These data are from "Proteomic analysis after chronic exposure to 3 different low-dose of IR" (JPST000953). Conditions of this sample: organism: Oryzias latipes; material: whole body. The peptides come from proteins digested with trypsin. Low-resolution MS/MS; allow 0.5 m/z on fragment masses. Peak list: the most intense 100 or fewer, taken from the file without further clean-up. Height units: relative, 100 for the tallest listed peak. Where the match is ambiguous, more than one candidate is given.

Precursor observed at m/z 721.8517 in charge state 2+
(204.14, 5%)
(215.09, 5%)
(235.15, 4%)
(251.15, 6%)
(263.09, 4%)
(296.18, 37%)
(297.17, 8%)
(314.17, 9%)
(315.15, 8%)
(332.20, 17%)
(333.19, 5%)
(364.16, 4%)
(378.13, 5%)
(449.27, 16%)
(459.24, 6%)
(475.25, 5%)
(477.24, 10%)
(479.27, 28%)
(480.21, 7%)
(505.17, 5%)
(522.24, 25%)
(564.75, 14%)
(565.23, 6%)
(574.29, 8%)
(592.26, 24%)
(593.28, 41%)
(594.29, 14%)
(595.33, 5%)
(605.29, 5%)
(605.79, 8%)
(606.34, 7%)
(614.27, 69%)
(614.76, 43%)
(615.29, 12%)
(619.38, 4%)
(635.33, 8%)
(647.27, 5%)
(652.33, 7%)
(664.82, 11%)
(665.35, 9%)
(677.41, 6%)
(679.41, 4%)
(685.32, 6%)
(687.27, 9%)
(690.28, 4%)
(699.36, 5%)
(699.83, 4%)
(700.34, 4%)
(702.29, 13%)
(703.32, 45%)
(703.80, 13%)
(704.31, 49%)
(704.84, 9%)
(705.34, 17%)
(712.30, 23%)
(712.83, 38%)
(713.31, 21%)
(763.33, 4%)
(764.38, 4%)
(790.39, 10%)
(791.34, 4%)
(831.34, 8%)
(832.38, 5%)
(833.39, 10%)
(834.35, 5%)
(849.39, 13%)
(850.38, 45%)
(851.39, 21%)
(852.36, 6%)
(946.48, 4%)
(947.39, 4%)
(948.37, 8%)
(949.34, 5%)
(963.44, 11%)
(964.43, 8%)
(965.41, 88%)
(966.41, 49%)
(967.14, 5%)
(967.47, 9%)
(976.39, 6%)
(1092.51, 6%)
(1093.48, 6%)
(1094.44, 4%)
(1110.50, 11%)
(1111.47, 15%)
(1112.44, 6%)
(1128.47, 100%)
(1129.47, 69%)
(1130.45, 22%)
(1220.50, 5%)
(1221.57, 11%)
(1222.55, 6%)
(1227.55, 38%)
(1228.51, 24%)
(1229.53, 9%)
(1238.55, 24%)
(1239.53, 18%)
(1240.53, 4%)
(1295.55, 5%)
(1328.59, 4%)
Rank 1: LTVYDQENFQGK as its M+1 isotope, probability 0.99
PTMs: none | Molecular formula: C64H96N16O22 | Bond coverage: 10 of 11 | Precursor neutral mass: 1441.689 Da (M+1 peak) | Order taken from the database: Q6-E7
Ion assignments: 204.14 -> y2, 215.09 -> b2, 296.18 -> b3-H2O, 314.17 -> b3, 332.20 -> y3, 449.27 -> a4, 459.24 -> b4-H2O, 477.24 -> b4, 479.27 -> y4, 480.21 -> y4 13C, 564.75 -> y9++, 574.29 -> b5-H2O, 592.26 -> b5, 593.28 -> y5, 594.29 -> y5 13C, 614.27 -> y10++, 664.82 -> y11++, 702.29 -> b6-H2O, 703.32 -> b6-NH3, 712.30 -> prec-H2O++, 831.34 -> b7-H2O, 833.39 -> y7-NH3, 834.35 -> y7-NH3 13C, 849.39 -> b7, 850.38 -> y7, 851.39 -> y7 13C, 946.48 -> b8-NH3, 948.37 -> y8-NH3, 949.34 -> y8-NH3 13C, 963.44 -> b8, 964.43 -> b8 13C, 965.41 -> y8, 966.41 -> y8 13C, 1092.51 -> b9-H2O, 1093.48 -> b9-NH3, 1094.44 -> b9-NH3 13C, 1110.50 -> b9, 1111.47 -> y9-NH3, 1112.44 -> y9-NH3 13C, 1128.47 -> y9, 1129.47 -> y9 13C, 1220.50 -> b10-H2O, 1221.57 -> b10-NH3, 1222.55 -> b10-NH3 13C, 1227.55 -> y10, 1228.51 -> y10 13C, 1238.55 -> b10, 1239.53 -> b10 13C, 1295.55 -> b11, 1328.59 -> y11